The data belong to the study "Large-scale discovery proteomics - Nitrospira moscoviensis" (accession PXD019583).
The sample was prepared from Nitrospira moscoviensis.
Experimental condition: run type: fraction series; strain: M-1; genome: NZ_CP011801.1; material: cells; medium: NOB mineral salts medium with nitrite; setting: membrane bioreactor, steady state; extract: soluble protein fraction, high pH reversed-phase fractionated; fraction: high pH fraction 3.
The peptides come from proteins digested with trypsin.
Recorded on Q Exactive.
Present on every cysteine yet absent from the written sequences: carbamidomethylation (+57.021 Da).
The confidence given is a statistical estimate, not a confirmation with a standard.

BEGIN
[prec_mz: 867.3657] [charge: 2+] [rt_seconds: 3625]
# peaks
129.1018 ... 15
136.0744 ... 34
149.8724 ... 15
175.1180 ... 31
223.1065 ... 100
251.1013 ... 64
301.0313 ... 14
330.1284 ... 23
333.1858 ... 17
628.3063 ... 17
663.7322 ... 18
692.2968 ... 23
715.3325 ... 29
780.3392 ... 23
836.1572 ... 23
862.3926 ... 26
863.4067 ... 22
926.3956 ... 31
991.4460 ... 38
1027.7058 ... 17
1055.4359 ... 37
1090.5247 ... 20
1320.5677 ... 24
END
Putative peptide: SYVDDVEFSPM(+15.99)DASR (prob. 0.90)
Mods: oxidation on M11 | Chemical formula: C73H108N18O29S | Error: -4.7 ppm | Backbone bonds with an ion: 6 of 14 | Source protein: 2-isopropylmalate synthase (leuA, A0A0K2G8K3) | Protein positions: 131-145 | Species: Nitrospira moscoviensis | Precursor neutral mass: 1732.717 Da
Peak assignments: 175.1180 is y1+ +R, 333.1858 is y3+ +AS, 692.2968 is y6+ +PM(+15.99)D, 926.3956 is y8+ +FS, 1055.4359 is y9+ +E, 251.1013 is b2+ +SY, 715.3325 is y7-CH4SO+, 862.3926 is y8-CH4SO+, 991.4460 is y9-CH4SO+, 1320.5677 is y12-CH4SO+, 223.1065 is a2+, 330.1284 is int. VDD, 136.0744 is immonium Y